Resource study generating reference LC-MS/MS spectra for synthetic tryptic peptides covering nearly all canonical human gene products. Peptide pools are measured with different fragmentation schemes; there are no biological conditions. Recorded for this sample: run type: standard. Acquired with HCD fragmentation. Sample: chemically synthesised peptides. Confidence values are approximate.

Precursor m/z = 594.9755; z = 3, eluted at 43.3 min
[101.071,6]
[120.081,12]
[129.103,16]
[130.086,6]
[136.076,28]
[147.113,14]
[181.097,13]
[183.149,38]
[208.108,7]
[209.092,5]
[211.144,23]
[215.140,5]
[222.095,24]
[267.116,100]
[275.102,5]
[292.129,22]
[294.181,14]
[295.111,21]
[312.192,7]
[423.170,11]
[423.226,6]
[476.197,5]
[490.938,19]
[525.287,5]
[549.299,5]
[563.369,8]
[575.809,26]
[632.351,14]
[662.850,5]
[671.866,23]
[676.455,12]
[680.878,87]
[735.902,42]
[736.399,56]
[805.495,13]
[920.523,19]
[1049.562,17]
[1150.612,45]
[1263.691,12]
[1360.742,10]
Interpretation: MYQPLTEDEIRIFK 99%
Modifications: none | Elemental formula: C81H127N19O24S | Calculated monoisotopic mass: 1781.9022 Da | Precursor mass error: +1.4 ppm | Observed mass: 1781.905 Da | Order not fixed by the main ion series: M1-Y2, R11-I12
What each peak is: 101.071: imm. Q, 120.081: imm. F, 129.103: y1-H2O, 130.086: y1-NH3, 136.076: imm. Y, 147.113: y1, 183.149: internal PL-CO, 211.144: internal PL, 215.140: internal LT, 267.116: a2, 292.129: internal YQ, 294.181: y2, 295.111: b2, 312.192: internal PLT, 423.170: b3, 525.287: y8^2, 563.369: y4, 575.809: y9^2, 632.351: y10^2, 671.866: y11-H2O^2, 676.455: y5, 680.878: y11^2, 735.902: y12-H2O^2, 736.399: y12-NH3^2, 805.495: y6, 920.523: y7, 1049.562: y8, 1150.612: y9, 1263.691: y10, 1360.742: y11